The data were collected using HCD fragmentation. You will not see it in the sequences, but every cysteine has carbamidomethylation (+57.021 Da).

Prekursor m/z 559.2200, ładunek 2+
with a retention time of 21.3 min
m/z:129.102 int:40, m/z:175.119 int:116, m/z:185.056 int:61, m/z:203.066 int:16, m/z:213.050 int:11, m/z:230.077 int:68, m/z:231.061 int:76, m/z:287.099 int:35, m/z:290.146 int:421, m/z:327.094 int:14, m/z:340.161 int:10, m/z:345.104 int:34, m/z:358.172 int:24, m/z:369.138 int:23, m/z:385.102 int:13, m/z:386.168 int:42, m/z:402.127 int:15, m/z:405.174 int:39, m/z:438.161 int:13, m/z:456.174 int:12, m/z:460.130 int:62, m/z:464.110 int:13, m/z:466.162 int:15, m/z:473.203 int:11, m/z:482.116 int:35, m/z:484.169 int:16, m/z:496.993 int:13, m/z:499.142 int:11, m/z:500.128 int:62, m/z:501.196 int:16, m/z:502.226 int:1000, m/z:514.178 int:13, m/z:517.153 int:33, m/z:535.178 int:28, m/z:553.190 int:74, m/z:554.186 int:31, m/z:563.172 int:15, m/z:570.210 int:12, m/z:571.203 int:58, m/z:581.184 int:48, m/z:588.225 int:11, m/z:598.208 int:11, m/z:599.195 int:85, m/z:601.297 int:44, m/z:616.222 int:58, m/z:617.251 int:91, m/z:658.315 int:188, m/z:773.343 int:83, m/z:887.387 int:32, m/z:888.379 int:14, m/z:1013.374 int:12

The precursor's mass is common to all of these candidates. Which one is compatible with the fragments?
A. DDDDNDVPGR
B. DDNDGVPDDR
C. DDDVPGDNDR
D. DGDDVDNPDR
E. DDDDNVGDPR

Answer: B
Ion matches (b and y): 3 for A, 13 for B, 4 for C, 4 for D and 3 for E.

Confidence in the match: strong, 90%
Marked peaks: 175.119 = y1, 290.146 = y2, 405.174 = y3, 502.226 = y4, 601.297 = y5, 658.315 = y6, 773.343 = y7, 887.387 = y8, 231.061 = b2, 345.104 = b3, 460.130 = b4, 517.153 = b5, 616.222 = b6, 213.050 = b2-18, 327.094 = b3-18, 499.142 = b5-18, 500.128 = b5-17, 598.208 = b6-18, 599.195 = b6-17, 203.066 = a2, 588.225 = a6, 230.077 = internal DN, 287.099 = internal NDG, 386.168 = internal NDGV, 402.127 = internal DNDG